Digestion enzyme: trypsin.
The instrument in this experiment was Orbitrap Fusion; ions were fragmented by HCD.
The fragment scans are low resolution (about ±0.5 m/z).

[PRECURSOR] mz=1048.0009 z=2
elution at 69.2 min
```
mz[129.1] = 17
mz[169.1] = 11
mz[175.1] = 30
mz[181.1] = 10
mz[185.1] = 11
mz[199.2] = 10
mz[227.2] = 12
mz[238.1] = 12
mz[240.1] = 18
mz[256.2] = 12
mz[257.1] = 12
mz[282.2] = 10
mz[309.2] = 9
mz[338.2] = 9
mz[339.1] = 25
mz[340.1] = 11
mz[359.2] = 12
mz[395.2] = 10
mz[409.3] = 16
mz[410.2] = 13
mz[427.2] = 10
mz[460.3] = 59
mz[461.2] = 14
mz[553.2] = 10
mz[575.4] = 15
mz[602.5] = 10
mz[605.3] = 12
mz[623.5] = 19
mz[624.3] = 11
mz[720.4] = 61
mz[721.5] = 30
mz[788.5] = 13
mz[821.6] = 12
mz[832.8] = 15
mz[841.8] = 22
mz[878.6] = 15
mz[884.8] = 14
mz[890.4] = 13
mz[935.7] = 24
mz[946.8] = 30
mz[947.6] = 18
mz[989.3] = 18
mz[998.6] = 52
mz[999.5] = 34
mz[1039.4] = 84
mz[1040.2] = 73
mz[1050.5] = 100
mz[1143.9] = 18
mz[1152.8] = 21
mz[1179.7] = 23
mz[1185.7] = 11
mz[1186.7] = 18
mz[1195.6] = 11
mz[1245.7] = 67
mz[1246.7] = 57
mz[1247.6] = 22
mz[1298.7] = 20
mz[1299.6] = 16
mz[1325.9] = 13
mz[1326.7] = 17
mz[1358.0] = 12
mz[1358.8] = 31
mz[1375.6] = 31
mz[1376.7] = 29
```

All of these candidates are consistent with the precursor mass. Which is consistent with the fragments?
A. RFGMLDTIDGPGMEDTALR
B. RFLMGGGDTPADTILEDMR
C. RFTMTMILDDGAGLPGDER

Select A (RFGMLDTIDGPGMEDTALR).

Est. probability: 99%
Matched peaks:
  129.1 a1+
  175.1 y1+
  359.2 y3+
  460.3 y4+
  461.2 y4+ isotope
  575.4 y5+
  602.5 b11++
  605.3 b5+
  720.4 b6+
  721.5 b6+ isotope
  1039.4 p-H2O++
  1375.6 y13+
  1376.7 y13+ isotope